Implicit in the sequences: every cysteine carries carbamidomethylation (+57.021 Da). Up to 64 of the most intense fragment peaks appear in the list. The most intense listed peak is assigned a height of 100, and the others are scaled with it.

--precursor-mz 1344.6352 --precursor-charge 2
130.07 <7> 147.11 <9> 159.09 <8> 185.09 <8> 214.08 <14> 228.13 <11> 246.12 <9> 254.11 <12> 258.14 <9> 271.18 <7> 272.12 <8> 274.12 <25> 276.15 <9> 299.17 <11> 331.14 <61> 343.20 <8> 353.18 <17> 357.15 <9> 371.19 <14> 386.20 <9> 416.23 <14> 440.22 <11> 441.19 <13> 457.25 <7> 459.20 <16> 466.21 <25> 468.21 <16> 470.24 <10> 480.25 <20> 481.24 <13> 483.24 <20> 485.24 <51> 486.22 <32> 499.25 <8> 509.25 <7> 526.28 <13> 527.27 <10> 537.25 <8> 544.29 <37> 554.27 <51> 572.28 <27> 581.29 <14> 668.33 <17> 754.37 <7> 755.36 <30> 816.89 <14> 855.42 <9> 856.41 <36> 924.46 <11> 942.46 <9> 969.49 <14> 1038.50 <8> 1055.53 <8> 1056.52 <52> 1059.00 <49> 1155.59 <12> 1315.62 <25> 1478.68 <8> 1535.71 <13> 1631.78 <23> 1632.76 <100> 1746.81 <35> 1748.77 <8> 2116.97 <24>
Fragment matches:
b(16)	1632.76
b(3)	331.14
b(11)	1056.52
internal-PSSVN	485.24
b(6)-H2O	554.27
y(20)^2	1059.00
a(6)	544.29
y(8)	856.41
y(16)	1746.81
y(7)	755.36
b(6)	572.28
b(2)	274.12
y(12)	1315.62
y(20)	2116.97
b(5)-H2O	483.24
y(4)	480.25
y(6)	668.33
y(5)	581.29
y(15)^2	816.89
y(9)	969.49
internal-PSSV	371.19
y(14)	1535.71
internal-PSS-H2O	254.11
y(11)	1155.59
internal-GIG	228.13
internal-GIGA	299.17
b(10)-H2O	924.46
a(2)	246.12
y(2)	276.15
y(1)	147.11
y(2)-H2O	258.14
b(10)	942.46
internal-PS	185.09
y(13)	1478.68
b(11)-H2O	1038.50
Imm-W	159.09
internal-PSS	272.12
Sequence: SWGIGAPSSVNPGYCVSLTSSTGFQ[+0.9840]K [99%]
Modifications: deamidation on Q25 | Elemental formula: C118H178N30O40S | Theoretical neutral mass: 2687.2537 Da | Mass error: +0.8 ppm | Share of listed intensity explained: 73% | Bonds covered: 18 of 25 | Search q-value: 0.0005 | Protein match: Lithostathine-1-alpha (REG1A, P05451) | Position in protein: 123-148 | Taxon: Homo sapiens | Measured neutral mass: 2687.256 Da | Residues the ladder does not order: S1-W2, I4-A6, P7-V10, G23-F24

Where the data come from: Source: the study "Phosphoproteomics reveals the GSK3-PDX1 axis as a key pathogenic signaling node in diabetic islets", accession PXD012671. The study covers Homo sapiens and Mus musculus. Sample conditions: material: pancreatic islets. Proteins were subjected to digestion with trypsin. These are HCD spectra acquired on Q Exactive.